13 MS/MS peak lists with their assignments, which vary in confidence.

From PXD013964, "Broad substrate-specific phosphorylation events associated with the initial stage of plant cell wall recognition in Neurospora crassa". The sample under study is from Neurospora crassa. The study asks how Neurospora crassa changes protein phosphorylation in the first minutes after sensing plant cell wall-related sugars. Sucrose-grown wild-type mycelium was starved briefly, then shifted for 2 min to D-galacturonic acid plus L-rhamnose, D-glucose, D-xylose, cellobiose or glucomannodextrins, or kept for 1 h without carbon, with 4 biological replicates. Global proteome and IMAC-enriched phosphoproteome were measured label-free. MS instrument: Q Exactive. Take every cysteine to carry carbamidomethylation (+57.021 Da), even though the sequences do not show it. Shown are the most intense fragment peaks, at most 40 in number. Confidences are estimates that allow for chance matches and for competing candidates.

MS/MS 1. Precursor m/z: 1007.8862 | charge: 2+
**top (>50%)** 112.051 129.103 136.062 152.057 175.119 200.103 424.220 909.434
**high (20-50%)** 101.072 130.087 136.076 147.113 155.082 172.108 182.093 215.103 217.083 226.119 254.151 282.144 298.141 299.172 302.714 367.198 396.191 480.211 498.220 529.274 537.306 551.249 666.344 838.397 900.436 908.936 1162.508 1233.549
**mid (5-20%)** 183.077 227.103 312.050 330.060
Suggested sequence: QAVDTAAS(ph)S(ph)DAGDEIGGYK
Confidence: 90%
Other possibilities: QAVDT(ph)AAS(ph)SDAGDEIGGYK - 5%
Same sequence; the site is what is uncertain.
Formula: C76H121N21O39P2
Precursor mass error: -1.4 ppm
Bond coverage: 9 of 18
Fragment assignments (top candidate): 424.220 (y4); 909.434 (y9); 200.103 (b2); 129.103 (y1-18); 282.144 (b3-17); 172.108 (a2); 537.306 (y5); 147.113 (y1); 182.093 (b2-18); 396.191 (b4-18); 217.083 (int. DT); 299.172 (b3); 838.397 (y8); 367.198 (y3); 215.103 (int. VD); 136.076 (Imm-Y); 666.344 (y6); 498.220 (b5-17); 130.087 (y1-17); 101.072 (a1); 183.077 (b2-17)

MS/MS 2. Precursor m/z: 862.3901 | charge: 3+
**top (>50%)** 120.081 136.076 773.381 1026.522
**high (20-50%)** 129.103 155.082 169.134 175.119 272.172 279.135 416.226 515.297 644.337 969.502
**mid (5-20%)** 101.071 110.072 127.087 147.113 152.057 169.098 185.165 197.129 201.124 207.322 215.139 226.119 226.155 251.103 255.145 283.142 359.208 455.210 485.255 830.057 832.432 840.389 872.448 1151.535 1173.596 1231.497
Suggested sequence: ELS(ph)PERGDAVDYFGPVEEVGSPR
Confidence: 99%
Other possibilities: none
Formula: C109H166N29O42P
Precursor mass error: +0.1 ppm
Bond coverage: 11 of 22
Fragment assignments: 120.081 (Imm-F); 136.076 (Imm-Y); 1026.522 (y10); 773.381 (y7); 169.134 (int. PV-28); 969.502 (y9); 416.226 (y4); 644.337 (y6); 155.082 (int. GP); 515.297 (y5); 175.119 (y1); 272.172 (y2); 197.129 (int. PV); 1151.535 (b11-98); 485.255 (y9^2); 872.448 (y8); 215.139 (a2); 255.145 (y2-17); 127.087 (int. GP-28); 455.210 (int. PVEE); 1173.596 (y11); 1231.497 (b11-18); 359.208 (y3)

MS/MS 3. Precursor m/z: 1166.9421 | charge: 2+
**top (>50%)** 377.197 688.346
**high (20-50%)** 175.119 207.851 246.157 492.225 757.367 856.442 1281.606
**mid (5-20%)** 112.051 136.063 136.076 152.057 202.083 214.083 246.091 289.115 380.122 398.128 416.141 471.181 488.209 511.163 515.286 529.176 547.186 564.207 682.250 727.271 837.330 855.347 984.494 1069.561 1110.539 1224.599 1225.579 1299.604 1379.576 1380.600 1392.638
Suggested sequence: no confident match

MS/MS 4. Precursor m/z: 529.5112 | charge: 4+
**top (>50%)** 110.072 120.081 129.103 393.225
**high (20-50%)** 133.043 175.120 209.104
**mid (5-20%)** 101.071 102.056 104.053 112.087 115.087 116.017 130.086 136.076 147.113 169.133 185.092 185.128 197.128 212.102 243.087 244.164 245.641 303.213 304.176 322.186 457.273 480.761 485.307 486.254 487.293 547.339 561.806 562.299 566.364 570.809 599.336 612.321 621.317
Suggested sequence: unassigned

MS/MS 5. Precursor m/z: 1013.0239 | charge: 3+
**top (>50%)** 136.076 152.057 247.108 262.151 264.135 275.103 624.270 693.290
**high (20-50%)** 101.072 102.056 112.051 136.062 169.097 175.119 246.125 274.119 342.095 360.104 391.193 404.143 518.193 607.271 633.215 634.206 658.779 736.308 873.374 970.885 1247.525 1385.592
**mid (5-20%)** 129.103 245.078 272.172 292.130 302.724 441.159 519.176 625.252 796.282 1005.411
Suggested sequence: no peptide assigned

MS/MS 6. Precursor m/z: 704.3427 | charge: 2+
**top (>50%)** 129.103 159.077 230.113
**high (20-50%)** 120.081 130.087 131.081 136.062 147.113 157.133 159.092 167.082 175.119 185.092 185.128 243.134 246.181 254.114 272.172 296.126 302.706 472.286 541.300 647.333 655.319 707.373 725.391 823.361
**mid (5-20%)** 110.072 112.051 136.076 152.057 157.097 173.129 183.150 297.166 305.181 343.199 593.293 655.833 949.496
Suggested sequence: SAALELPSS(ph)PEVK
Confidence: 90%
Other possibilities: SAALELPS(ph)SPEVK - 10%
Same sequence; the site is what is uncertain.
Formula: C58H99N14O24P
Precursor mass error: +1.0 ppm
Bond coverage: 6 of 12
Fragment assignments (top candidate): 230.113 (b3); 159.077 (b2); 129.103 (y1-18); 541.300 (y5-98); 725.391 (y7-98); 147.113 (y1); 246.181 (y2); 823.361 (y7); 131.081 (a2); 130.087 (y1-17); 343.199 (b4)

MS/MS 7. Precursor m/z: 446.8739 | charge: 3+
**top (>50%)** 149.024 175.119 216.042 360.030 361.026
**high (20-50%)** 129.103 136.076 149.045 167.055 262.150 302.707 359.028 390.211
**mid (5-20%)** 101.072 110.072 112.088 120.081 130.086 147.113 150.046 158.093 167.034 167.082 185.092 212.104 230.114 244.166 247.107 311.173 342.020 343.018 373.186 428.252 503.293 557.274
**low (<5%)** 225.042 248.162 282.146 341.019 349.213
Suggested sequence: QTVYT(ph)YIQSR
Confidence: 70%
Other possibilities: QTVYTY(ph)IQSR - 10%; QT(ph)VYTYIQSR - 10%; QTVY(ph)TYIQSR - 5%
Same sequence; the site is what is uncertain.
Fragment assignments (top candidate): 175.119 (y1); 136.076 (Imm-Y); 390.211 (y3); 262.150 (y2); 503.293 (y4); 373.186 (y3-17); 311.173 (b3-18); 101.072 (a1); 158.093 (y1-17); 212.104 (b2-18); 230.114 (b2); 112.088 (Imm-R-17)

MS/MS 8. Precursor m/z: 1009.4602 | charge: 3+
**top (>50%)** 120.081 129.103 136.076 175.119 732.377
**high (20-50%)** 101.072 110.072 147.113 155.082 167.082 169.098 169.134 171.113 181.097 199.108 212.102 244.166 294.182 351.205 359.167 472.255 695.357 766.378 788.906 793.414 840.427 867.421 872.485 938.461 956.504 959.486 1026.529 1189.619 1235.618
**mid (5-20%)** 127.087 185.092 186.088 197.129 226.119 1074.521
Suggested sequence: no peptide assigned

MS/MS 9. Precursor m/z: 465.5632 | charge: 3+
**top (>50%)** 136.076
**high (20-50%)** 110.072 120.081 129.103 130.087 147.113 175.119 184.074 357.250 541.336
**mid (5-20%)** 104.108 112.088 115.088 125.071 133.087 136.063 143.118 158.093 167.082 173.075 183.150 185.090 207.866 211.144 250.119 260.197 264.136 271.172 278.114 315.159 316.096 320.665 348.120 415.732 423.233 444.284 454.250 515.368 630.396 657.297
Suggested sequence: S(ph)M(ox)SKGPAVPSPLK
Confidence: 65%
Other possibilities: SM(ox)S(ph)KGPAVPSPLK - 35%
Same sequence; the site is what is uncertain.
Fragment assignments (top candidate): 129.103 (y1-18); 147.113 (y1); 357.250 (y3); 541.336 (y5); 130.087 (y1-17); 444.284 (y4); 271.172 (y5^2); 260.197 (y2)

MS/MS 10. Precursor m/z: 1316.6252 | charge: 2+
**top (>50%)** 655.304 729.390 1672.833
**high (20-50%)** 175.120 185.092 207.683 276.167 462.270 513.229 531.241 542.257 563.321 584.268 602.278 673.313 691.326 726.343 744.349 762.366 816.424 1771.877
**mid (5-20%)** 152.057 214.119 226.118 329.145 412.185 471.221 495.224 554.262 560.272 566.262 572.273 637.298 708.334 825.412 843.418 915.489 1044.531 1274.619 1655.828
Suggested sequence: none found

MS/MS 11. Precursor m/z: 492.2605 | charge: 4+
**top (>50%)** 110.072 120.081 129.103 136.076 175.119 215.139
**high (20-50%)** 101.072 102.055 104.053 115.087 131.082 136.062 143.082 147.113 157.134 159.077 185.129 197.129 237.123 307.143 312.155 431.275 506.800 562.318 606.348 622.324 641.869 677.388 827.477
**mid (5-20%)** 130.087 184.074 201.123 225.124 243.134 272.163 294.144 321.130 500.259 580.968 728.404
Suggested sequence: no peptide assigned

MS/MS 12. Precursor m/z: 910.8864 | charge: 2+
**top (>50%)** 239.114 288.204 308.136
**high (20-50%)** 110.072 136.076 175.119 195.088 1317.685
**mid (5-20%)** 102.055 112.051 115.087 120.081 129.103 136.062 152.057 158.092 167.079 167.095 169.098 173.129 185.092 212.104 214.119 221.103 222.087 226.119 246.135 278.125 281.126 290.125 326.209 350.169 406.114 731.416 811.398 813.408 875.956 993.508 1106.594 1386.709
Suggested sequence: THS(ph)PNIS(ph)ISSAYDLR
Confidence: 95%
Other possibilities: none
Formula: C71H115N21O31P2
Precursor mass error: +2.2 ppm
Bond coverage: 5 of 14
Fragment assignments: 288.204 (y2); 239.114 (b2); 308.136 (b3-98); 175.119 (y1); 1317.685 (y12-98); 136.076 (Imm-Y); 110.072 (Imm-H); 811.398 (y7); 406.114 (b3); 212.104 (int. PN); 993.508 (y9-98); 158.092 (y1-17); 1106.594 (y10-98); 221.103 (b2-18)

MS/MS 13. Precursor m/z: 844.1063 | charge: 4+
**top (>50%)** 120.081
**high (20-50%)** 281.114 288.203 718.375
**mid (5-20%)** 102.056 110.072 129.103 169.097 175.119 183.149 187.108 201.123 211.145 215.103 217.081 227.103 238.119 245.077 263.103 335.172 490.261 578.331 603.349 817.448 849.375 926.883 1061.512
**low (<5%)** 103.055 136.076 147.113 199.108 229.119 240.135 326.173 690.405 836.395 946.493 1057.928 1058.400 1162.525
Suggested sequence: no reliable match